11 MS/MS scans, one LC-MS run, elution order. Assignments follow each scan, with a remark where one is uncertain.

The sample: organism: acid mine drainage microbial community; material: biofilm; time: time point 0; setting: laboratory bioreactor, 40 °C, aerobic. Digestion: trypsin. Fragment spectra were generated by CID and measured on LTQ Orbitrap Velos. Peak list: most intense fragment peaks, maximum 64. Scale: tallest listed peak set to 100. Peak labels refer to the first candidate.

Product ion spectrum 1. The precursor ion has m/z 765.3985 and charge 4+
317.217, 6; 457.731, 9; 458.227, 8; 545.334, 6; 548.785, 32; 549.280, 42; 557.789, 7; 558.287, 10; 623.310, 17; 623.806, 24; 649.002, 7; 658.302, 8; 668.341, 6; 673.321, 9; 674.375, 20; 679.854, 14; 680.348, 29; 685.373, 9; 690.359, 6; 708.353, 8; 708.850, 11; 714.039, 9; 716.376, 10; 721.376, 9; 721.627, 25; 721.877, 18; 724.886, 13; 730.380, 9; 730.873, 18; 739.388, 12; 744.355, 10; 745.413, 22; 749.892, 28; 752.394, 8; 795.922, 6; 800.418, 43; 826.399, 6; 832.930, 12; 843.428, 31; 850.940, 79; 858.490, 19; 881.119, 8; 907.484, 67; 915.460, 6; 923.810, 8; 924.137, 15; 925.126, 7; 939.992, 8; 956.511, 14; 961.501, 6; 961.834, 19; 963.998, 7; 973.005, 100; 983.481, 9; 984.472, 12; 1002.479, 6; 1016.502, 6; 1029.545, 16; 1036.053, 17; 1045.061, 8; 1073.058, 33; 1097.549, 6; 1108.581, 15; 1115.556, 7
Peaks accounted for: 685.373 (y12++); 749.892 (y13++); 800.418 (y14++); 850.940 (y15++); 907.484 (y16++); 973.005 (y17++); 649.002 (y17+++); 1029.545 (y18++); 1073.058 (y19++); 1108.581 (y20++); 739.388 (y20+++); 744.355 (b8); 843.428 (b9); 963.998 (y17-H2O++); 826.399 (b9-NH3); 983.481 (b11-H2O); 984.472 (b11-NH3); 1097.549 (b12-NH3)
Best hit: SALQ[+0.9840]NAASVASLMLTTEVMIADIPEKEPK (confidence 45%); or SALQN[+0.9840]AASVASLMLTTEVMIADIPEKEPK (confidence 35%)

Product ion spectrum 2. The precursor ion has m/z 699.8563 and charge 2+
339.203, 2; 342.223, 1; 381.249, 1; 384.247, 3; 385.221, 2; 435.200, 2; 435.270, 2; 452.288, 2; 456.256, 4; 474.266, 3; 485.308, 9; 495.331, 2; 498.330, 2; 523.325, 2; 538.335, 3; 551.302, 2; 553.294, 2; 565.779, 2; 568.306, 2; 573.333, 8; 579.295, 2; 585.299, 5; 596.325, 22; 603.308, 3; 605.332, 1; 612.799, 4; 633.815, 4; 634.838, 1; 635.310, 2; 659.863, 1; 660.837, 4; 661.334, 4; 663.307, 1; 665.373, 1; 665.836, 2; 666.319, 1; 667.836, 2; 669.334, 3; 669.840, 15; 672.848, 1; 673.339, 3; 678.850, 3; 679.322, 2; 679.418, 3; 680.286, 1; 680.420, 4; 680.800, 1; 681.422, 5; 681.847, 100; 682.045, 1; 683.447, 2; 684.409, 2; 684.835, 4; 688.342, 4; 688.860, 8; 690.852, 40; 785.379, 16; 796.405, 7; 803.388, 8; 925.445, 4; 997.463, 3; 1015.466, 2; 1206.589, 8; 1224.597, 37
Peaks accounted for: 474.266 (y4); 603.308 (y5); 803.388 (y7); 1015.466 (y9); 384.247 (b3); 596.325 (b5); 796.405 (b7); 925.445 (b8); 1224.597 (b11); 612.799 (b11++); 385.221 (y3-H2O); 456.256 (y4-H2O); 585.299 (y5-H2O); 785.379 (y7-H2O); 997.463 (y9-H2O); 579.295 (b5-NH3); 1206.589 (b11-H2O); 690.852 (precursor-H2O++)
Best hit: ARRPDAQ[+0.9840]EAIDR (confidence 65%)

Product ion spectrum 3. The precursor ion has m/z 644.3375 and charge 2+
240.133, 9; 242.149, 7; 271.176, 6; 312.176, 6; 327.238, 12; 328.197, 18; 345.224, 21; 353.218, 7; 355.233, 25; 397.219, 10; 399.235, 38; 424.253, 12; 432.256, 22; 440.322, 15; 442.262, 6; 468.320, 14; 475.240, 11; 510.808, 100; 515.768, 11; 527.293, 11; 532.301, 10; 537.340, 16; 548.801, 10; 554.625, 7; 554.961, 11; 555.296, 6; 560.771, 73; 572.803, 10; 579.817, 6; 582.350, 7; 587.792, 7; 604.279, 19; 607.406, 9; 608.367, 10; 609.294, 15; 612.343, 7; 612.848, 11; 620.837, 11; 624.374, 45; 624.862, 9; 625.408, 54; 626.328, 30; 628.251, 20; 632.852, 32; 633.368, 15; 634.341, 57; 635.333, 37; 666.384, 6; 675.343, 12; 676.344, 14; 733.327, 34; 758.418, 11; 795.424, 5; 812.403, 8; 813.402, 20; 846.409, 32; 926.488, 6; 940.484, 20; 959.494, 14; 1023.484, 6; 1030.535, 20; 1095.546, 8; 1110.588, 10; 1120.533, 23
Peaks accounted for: 312.176 (y2); 475.240 (y3); 604.279 (y4); 733.327 (y5); 846.409 (y6); 959.494 (y7); 1030.535 (y8); 515.768 (y8++); 579.817 (y9++); 442.262 (b4); 240.133 (b2-H2O); 424.253 (b4-H2O); 537.340 (b5-H2O); 666.384 (b6-H2O); 795.424 (b7-H2O); 1095.546 (b9-H2O); 635.333 (precursor-H2O++)
Best hit: Q[+0.9840]KALLEEYHR (confidence 95%)
Theoretical neutral mass: 1286.6619 Da | Cleavages seen: 8 of 9

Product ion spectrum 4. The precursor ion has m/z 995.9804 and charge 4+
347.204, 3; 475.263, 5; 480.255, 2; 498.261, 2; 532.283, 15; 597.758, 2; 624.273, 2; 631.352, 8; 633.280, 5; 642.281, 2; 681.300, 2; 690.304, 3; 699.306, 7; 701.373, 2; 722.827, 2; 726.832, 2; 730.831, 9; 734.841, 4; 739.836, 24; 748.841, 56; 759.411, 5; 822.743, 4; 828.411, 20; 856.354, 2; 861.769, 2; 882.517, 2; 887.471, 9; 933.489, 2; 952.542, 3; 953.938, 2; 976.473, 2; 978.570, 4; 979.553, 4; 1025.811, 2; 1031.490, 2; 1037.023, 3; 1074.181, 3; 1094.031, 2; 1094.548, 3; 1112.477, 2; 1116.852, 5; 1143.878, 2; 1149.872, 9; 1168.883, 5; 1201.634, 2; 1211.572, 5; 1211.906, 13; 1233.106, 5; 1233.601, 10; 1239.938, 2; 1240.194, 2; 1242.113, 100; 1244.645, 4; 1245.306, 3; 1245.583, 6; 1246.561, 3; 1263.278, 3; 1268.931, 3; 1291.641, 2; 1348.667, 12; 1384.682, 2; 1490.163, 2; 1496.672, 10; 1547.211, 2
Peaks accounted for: 347.204 (y3); 475.263 (y4); 532.283 (y5); 631.352 (y6); 759.411 (y7); 887.471 (y8); 1037.023 (y20++); 1094.031 (y21++); 1242.113 (y24++); 828.411 (y24+++); 1291.641 (y25++); 1348.667 (y26++); 856.354 (b8); 642.281 (b13++); 699.306 (b14++); 1496.672 (b15); 748.841 (b15++); 953.938 (b19++); 1490.163 (b30++); 1031.490 (b31+++); 1074.181 (b32+++); 1116.852 (b33+++); 1149.872 (b34+++); 1168.883 (b35+++); 1211.572 (b36+++); 1268.931 (b38+++); 1233.106 (y24-H2O++); 1233.601 (y24-NH3++); 597.758 (b12-H2O++); 633.280 (b13-H2O++); 690.304 (b14-H2O++); 739.836 (b15-H2O++); 1211.906 (b36+++ isotope)
Best hit: EAHGWTSSPSATANVPAQNPGDGRDSSSTLIQQVGQTAR with an M+2 precursor (confidence 90%)
Theoretical neutral mass: 3977.8852 Da | Cleavages seen: 14 of 38

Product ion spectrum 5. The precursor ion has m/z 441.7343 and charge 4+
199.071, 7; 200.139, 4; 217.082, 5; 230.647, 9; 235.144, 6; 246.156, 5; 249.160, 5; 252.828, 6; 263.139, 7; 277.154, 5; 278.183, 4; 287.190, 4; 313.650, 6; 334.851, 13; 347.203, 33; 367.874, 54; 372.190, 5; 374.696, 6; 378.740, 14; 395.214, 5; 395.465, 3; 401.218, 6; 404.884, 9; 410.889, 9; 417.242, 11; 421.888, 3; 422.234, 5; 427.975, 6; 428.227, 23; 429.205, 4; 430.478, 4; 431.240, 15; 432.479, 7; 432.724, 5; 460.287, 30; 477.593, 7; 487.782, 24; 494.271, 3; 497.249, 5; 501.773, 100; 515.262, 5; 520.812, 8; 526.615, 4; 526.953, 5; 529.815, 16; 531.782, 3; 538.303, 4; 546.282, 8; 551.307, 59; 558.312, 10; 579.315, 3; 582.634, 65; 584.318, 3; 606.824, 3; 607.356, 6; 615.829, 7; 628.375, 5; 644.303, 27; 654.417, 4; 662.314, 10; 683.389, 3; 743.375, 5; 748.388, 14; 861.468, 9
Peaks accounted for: 628.375 (y5); 378.740 (y6++); 252.828 (y6+++); 501.773 (y8++); 334.851 (y8+++); 551.307 (y9++); 367.874 (y9+++); 615.829 (y10++); 410.889 (y10+++); 477.593 (y12+++); 526.615 (y13+++); 395.214 (y13++++); 662.314 (b6); 497.249 (b13+++); 606.824 (y10-H2O++); 428.227 (b4-H2O); 515.262 (b5-H2O); 644.303 (b6-H2O); 743.375 (b7-H2O); 199.071 (internal SE-H2O); 217.082 (internal SE); 395.465 (y13++++ isotope); 526.953 (y13+++ isotope)
Best hit: QGFLSEVMDKPEKVR with an M+1 precursor (confidence 99%)
Theoretical neutral mass: 1761.9084 Da | Cleavages seen: 8 of 14

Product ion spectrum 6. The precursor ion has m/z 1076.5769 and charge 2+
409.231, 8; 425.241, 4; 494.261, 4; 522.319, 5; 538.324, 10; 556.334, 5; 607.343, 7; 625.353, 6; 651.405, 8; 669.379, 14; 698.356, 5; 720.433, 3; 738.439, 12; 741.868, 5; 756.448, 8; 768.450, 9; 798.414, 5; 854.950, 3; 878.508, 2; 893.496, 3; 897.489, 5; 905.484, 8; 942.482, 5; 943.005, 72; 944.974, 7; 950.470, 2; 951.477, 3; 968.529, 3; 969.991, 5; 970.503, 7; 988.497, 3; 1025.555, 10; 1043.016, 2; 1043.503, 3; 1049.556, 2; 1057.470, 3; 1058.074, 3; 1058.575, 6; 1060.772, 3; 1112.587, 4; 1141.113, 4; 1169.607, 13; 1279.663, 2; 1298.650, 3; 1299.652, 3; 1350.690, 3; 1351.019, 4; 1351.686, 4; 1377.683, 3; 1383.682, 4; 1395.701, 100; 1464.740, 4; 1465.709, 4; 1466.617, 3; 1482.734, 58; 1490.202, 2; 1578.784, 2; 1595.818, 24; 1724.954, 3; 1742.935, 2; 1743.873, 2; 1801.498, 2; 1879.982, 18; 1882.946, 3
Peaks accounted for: 409.231 (y3); 522.319 (y4); 669.379 (y5); 768.450 (y6); 897.489 (y7); 968.529 (y8); 1025.555 (y9); 1112.587 (y10); 1169.607 (y11); 1298.650 (y12); 1395.701 (y13); 698.356 (y13++); 1482.734 (y14); 741.868 (y14++); 1595.818 (y15); 798.414 (y15++); 854.950 (y16++); 905.484 (y17++); 969.991 (y18++); 556.334 (b5); 756.448 (b7); 1383.682 (b14); 1742.935 (b17); 1879.982 (b18); 1377.683 (y13-H2O); 1465.709 (y14-NH3); 1578.784 (y15-NH3); 425.241 (b4-H2O); 538.324 (b5-H2O); 651.405 (b6-H2O); 738.439 (b7-H2O); 1464.740 (b15-H2O); 1299.652 (y12 isotope)
Best hit: LVETILSPEGSGAEVFLHPR with an M+1 precursor (confidence 99%)
Theoretical neutral mass: 2150.1372 Da | Cleavages seen: 17 of 19

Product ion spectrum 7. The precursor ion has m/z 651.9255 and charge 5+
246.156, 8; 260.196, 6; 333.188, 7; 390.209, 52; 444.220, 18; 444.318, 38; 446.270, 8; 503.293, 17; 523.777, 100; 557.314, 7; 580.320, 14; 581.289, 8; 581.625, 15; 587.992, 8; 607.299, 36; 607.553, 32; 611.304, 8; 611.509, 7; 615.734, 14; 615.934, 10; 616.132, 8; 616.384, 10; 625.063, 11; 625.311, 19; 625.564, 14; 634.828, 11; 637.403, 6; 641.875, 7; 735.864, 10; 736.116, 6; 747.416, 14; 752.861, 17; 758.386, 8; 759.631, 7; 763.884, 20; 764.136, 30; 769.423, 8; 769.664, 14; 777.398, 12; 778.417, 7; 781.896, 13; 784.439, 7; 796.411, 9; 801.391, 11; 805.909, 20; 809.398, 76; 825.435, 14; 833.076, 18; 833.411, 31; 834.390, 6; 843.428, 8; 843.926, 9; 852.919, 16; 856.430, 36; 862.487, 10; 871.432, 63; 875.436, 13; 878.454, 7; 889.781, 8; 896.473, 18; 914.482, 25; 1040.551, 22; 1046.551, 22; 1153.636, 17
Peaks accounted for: nothing assigned
Best hit: not identified

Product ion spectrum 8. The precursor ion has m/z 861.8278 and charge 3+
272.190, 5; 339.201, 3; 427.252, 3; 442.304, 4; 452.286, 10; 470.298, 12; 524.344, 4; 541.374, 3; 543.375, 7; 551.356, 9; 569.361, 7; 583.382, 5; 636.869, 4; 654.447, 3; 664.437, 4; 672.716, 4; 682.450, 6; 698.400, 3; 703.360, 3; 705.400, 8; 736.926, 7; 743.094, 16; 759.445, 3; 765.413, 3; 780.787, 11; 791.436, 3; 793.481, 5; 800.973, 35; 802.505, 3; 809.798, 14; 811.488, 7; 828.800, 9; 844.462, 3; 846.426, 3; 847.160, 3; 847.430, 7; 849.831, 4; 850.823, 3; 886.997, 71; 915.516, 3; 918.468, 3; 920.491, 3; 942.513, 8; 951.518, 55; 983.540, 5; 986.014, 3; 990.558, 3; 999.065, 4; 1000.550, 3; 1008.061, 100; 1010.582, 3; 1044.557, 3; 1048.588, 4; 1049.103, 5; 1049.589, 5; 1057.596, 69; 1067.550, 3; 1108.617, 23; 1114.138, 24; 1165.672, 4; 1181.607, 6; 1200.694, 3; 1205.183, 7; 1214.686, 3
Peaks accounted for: 543.375 (y4); 272.190 (y4++); 759.445 (y6); 636.869 (y11++); 736.926 (y13++); 800.973 (y14++); 886.997 (y16++); 951.518 (y17++); 1008.061 (y18++); 1057.596 (y19++); 1114.138 (y20++); 780.787 (y21+++); 809.798 (y22+++); 470.298 (b5); 569.361 (b6); 682.450 (b7); 811.488 (b8); 983.540 (b10); 1205.183 (b23++); 942.513 (y17-H2O++); 999.065 (y18-H2O++); 1048.588 (y19-H2O++); 339.201 (b4-H2O); 452.286 (b5-H2O); 551.356 (b6-H2O); 664.437 (b7-H2O); 793.481 (b8-H2O); 442.304 (a5); 541.374 (a6)
Best hit: VGSLLVLQ[+0.9840]GDKTVGIITETDLVRR (confidence 90%)
Theoretical neutral mass: 2582.4643 Da | Cleavages seen: 13 of 23

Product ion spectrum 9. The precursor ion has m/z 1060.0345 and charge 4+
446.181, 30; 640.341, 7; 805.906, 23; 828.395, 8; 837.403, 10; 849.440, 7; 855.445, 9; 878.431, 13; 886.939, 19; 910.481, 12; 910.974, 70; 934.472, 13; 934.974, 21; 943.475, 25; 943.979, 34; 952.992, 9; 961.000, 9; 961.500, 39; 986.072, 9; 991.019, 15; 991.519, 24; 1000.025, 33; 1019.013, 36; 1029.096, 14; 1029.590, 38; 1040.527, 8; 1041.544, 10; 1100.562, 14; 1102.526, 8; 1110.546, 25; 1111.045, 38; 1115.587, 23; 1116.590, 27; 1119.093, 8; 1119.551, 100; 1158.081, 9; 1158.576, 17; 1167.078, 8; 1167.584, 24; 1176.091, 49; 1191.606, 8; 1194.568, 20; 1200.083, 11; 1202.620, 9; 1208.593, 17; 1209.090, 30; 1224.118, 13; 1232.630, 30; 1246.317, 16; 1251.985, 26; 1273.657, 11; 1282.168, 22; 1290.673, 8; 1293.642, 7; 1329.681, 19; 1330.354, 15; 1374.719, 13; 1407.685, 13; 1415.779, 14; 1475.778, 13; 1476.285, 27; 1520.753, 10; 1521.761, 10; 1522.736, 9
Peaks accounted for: 805.906 (y13++); 910.974 (y15++); 961.500 (y16++); 1019.013 (y17++); 1119.551 (y19++); 1176.091 (y20++); 1232.630 (y21++); 1282.168 (y22++); 1251.985 (y33+++); 837.403 (b15++); 886.939 (b16++); 943.475 (b17++); 1000.025 (b18++); 1100.562 (b20++); 1158.081 (b21++); 1208.593 (b22++); 952.992 (y16-NH3++); 1110.546 (y19-H2O++); 1111.045 (y19-NH3++); 1167.078 (y20-H2O++); 1167.584 (y20-NH3++); 1224.118 (y21-NH3++); 1273.657 (y22-NH3++); 828.395 (b15-H2O++); 878.431 (b16-NH3++); 934.472 (b17-H2O++); 934.974 (b17-NH3++); 991.019 (b18-H2O++); 1200.083 (b22-NH3++); 943.979 (b17++ isotope); 991.519 (b18-H2O++ isotope); 1158.576 (b21++ isotope); 1209.090 (b22++ isotope)
Best hit: SYTMPFYSGLKQNGVVLINSDTPIPLQ[+0.9840]PDEVRELEER with an M+1 precursor (confidence 90%)
Theoretical neutral mass: 4235.1096 Da | Cleavages seen: 9 of 36

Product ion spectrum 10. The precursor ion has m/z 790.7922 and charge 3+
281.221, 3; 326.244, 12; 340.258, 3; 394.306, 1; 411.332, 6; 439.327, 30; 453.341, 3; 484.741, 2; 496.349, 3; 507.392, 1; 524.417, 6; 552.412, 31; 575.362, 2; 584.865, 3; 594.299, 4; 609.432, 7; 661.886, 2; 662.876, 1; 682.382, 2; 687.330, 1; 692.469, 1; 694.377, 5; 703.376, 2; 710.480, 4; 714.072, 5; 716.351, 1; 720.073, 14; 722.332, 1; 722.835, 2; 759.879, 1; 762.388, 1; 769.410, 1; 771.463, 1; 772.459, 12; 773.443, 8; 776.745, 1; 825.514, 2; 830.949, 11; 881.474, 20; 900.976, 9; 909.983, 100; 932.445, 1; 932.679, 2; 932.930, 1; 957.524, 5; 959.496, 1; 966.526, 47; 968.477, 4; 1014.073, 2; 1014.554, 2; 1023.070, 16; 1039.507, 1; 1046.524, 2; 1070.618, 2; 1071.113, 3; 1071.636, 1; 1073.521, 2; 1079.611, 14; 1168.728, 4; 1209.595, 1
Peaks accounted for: 773.443 (y14++); 830.949 (y15++); 881.474 (y16++); 909.983 (y17++); 966.526 (y18++); 1023.070 (y19++); 682.382 (y19+++); 1079.611 (y20++); 720.073 (y20+++); 326.244 (b3); 439.327 (b4); 552.412 (b5); 609.432 (b6); 710.480 (b7); 825.514 (b8); 900.976 (y17-H2O++); 957.524 (y18-H2O++); 1014.554 (y19-NH3++); 692.469 (b7-H2O); 411.332 (a4); 524.417 (a5); 340.258 (internal ILL); 453.341 (internal ILLI)
Best hit: VILLIGTDPVAESN[+0.9840]ITGLFLKR (confidence 70%)

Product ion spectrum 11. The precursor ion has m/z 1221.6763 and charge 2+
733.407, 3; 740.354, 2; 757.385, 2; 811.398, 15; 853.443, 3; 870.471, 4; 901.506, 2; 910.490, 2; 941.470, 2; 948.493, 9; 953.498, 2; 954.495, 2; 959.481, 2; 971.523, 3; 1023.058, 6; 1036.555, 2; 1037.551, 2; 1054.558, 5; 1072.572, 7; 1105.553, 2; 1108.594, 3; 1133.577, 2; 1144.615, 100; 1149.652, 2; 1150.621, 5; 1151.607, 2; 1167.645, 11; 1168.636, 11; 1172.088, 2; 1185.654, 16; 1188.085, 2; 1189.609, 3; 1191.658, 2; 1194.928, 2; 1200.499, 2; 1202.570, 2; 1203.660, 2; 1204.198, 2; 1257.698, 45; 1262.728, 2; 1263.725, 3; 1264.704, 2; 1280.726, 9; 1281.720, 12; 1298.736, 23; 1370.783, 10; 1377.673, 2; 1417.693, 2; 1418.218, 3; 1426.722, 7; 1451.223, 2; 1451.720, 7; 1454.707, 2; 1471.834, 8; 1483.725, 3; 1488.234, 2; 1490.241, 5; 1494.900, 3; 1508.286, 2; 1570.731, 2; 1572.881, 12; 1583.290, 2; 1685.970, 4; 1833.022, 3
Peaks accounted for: 733.407 (y7); 948.493 (y9); 1144.615 (y11); 1257.698 (y12); 1370.783 (y13); 1471.834 (y14); 1572.881 (y15); 1685.970 (y16); 1833.022 (y17); 1023.058 (y19++); 1108.594 (y21++); 757.385 (b7); 870.471 (b8); 971.523 (b9); 1072.572 (b10); 1185.654 (b11); 1298.736 (b12); 740.354 (b7-NH3); 853.443 (b8-NH3); 954.495 (b9-NH3); 1054.558 (b10-H2O); 1167.645 (b11-H2O); 1168.636 (b11-NH3); 1280.726 (b12-H2O); 1281.720 (b12-NH3)
Best hit: ILGNPN[+0.9840]FLTTIIPVSQGMLVASR (confidence 85%); or ILGN[+0.9840]PNFLTTIIPVSQGMLVASR (confidence 10%)
Theoretical neutral mass: 2441.3352 Da | Cleavages seen: 11 of 22